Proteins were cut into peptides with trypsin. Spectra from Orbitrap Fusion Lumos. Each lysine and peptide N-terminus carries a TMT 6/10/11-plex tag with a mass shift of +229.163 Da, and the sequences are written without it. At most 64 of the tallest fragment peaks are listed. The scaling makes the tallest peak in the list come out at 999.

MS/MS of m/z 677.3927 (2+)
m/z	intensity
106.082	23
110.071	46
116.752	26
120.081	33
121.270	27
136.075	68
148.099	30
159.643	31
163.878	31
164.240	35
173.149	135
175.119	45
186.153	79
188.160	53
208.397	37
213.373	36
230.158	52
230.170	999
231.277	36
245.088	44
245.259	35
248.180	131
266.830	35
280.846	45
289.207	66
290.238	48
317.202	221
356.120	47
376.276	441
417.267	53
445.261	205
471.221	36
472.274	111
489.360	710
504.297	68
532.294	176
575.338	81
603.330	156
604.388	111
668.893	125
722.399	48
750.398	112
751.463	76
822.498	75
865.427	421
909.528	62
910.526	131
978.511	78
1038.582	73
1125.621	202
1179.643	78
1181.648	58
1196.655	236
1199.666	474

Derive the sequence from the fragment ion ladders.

Taking the precursor at m/z 677.3927 with its charge of 2+, we get a neutral mass of 1352.771 Da.

y series (read from the C-terminus; start 19.018, water plus a proton):
y1 376.276: +357.258 = K(+229.16)
y2 489.360: +113.084 = L/I
y3 604.388: +115.028 = D
y4 751.463: +147.075 = F
y5 822.498: +71.035 = A
y6 909.528: +87.030 = S
From: last y ion; to: whole peptide (MH+); difference: 444.25 = possibly N + T, or Q + S, after taking off the terminal +229.16 (order not shown)

b ladder as read from the N-terminus, with a proton (1.007) as the base:
b1 317.202: +316.195 = S with the terminal +229.16
b2 445.261: +128.059 = Q
b3 532.294: +87.033 = S
b4 603.330: +71.036 = A
b5 750.398: +147.068 = F
b6 865.427: +115.029 = D
b7 978.511: +113.084 = L/I
Delta mass, final b ion to full peptide (MH+ minus water): 357.26 = K(+229.16)

The match is the peptide SQSAFDLK. Its calculated mass is 1352.771 Da. Telling L from I takes more than these masses.

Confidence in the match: high, 99%
Peak identities: 120.081 [immonium F]; 230.170 [tag ion]; 289.207 [a1]; 317.202 [b1]; 376.276 [y1]; 417.267 [a2]; 445.261 [b2]; 489.360 [y2]; 504.297 [a3]; 532.294 [b3]; 575.338 [a4]; 603.330 [b4]; 604.388 [y3]; 750.398 [b5]; 751.463 [y4]; 822.498 [y5]; 865.427 [b6]; 909.528 [y6]; 978.511 [b7]